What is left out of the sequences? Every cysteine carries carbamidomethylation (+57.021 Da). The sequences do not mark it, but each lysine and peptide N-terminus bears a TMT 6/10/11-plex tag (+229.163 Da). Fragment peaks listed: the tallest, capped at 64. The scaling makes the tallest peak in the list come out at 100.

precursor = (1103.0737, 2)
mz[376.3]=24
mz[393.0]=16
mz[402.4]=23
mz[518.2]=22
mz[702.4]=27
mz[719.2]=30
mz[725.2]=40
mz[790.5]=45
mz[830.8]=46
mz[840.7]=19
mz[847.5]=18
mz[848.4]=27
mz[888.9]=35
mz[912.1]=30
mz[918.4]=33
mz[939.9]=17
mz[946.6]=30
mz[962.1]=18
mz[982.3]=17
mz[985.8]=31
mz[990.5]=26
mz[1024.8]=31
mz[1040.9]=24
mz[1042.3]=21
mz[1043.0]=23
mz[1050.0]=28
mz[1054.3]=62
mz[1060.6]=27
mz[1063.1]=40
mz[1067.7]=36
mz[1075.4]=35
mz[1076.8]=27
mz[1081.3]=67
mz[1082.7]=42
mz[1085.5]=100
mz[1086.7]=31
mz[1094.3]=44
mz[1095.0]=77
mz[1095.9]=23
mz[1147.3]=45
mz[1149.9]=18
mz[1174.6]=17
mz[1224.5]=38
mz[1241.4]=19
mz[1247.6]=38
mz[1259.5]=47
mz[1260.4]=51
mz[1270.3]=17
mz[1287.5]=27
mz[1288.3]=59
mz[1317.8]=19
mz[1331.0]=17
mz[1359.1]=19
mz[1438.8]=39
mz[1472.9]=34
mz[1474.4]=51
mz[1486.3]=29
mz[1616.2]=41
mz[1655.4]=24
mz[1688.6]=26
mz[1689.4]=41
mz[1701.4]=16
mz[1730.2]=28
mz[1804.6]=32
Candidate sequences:
- GDDNTGENNIVQELTK | almost certain, 99%
Mods: only the fixed ones; Formula: C86[13C]8H155N23[15N]2O35; Error: +0.1 ppm; Share of listed intensity explained: 14%; Cleavages seen: 6 of 15; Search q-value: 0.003; Measured neutral mass: 2204.133 Da; Residues the ladder does not order: G1-D2, D3-E7, N8-I10, E13-T15
Peaks accounted for:
- y1, 376.3
- b2, 402.4
- y4-NH3, 702.4
- y4, 719.2
- y5, 847.5
- b7, 918.4
- y6, 946.6
- parent-H2O(2+), 1094.3
- b10, 1259.5
- y9, 1287.5

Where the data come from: The study's record names Homo sapiens and Mus musculus. Recorded for this sample: material: hippocampus; tmt channels: Ubqln2 knockout and wild type littermates mixed; method: TMT10-plex SPS-MS3, Orbitrap Fusion; fraction: 8. Digestion enzyme: trypsin. MS/MS fragmentation: CID. Fragment m/z values are accurate only to about 0.5.